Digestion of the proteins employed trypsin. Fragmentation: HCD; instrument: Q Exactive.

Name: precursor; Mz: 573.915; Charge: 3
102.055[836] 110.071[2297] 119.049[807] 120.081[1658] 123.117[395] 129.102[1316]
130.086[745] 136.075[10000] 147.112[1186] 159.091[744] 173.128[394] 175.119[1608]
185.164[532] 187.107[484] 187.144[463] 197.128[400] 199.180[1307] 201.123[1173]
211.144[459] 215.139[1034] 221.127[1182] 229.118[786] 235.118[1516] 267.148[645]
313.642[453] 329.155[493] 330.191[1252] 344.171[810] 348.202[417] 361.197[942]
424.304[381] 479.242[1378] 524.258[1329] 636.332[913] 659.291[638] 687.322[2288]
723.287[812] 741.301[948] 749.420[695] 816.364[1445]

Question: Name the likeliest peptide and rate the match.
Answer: {"HPLMM[+15.9949]DYEYYWR": "95%"}

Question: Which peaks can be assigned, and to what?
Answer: 175.119 is y(1) | 361.197 is y(2) | 524.258 is y(3) | 687.322 is y(4) | 816.364 is y(5) | 235.118 is b(2) | 348.202 is b(3) | 479.242 is b(4) | 313.642 is b(5)^2 | 741.301 is b(6) | 330.191 is b(3)-H2O | 723.287 is b(6)-H2O | 211.144 is internal PL | 102.055 is imm E | 110.071 is imm H | 136.075 is imm Y | 159.091 is imm W

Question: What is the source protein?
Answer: Alpha-1,2-mannosyltransferase (DASC09_046220, A0AAV5QSB1, Saccharomycopsis crataegensis), residues 229 to 240.

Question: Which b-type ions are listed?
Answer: b2, b3, b4, b5 and b6.

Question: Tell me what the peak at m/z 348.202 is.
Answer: At m/z 348.202 the ion is b(3), which denotes the first 3 residues (HPL), charge 1+.